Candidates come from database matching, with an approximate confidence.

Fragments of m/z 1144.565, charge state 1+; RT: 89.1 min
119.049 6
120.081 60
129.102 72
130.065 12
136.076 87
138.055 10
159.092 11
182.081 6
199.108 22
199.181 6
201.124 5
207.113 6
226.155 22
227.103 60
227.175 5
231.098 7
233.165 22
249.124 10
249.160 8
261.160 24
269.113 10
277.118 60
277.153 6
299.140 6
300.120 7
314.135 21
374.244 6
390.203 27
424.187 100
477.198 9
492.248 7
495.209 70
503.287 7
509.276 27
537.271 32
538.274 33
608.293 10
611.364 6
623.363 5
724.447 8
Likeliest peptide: FEFIIPESY, probability 90%
Modified residues: none
Theoretical neutral mass: 1143.5488 Da
Explained intensity: 74%
Bonds covered: 6 of 8
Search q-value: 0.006
From protein: Transcriptional regulator Kaiso (ZBTB33, Q86T24)
Organism: Homo sapiens
Measured neutral mass: 1143.558 Da
Matched peaks: y1 (182.081); y2 (269.113); y4 (495.209); y5 (608.293); b2 (277.118); b3 (424.187); b4 (537.271); y4-H2O (477.198); a2 (249.124); a4 (509.276); int PE-CO (199.108); int II-CO (199.181); int PE (227.103); int II (227.175); int FI-CO (233.165); int FI (261.160); int PES (314.135); int FII (374.244); int EFI (390.203); int EFII (503.287); Imm-F (120.081); Imm-Y (136.076)

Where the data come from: Taxon: Homo sapiens. W6/32 immunoprecipitation of MHC class I from CHAPS lysates, TFA elution, split onto C18 Sep-Pak with 5/20/35/50% ACN or sequential elution, C18 desalting; nanoLC (EASY-nLC 1200, C18-AQ, 44 min) on Orbitrap Exploris 480 / Q Exactive, DDA. The sample: strain: LP-1; material: cell line MHC class I immunopeptides; extract: 50% acetonitrile C18 elution. Undigested sample; no protease applied. Spectra were acquired by HCD fragmentation.